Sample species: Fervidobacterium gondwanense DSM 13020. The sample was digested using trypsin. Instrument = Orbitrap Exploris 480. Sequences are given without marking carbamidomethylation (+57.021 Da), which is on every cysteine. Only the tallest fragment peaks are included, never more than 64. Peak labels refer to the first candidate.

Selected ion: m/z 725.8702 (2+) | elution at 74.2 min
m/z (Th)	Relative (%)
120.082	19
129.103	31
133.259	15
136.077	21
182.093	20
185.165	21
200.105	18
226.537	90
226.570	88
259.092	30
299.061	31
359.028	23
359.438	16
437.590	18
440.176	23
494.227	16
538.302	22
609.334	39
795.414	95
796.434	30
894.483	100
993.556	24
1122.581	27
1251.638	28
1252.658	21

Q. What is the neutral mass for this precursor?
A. In daltons, 1449.726, from (m/z − 1.00728) × 2.

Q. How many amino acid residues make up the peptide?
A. Length: 12 residues.

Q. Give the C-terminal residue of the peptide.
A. The residue is arginine (R).

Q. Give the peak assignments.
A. 136.077 Y immonium, 182.093 b(2)-H2O, 200.105 b(2), 259.092 int EE, 440.176 b(4)-H2O, 538.302 y(4), 609.334 y(5), 795.414 y(6), 894.483 y(7), 993.556 y(8), 1122.581 y(9), 1251.638 y(10)

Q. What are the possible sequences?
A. QAEEVVWAYVTR, almost certain

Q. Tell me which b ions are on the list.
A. b2.

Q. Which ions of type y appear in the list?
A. y4, y5, y6, y7, y8, y9 and y10.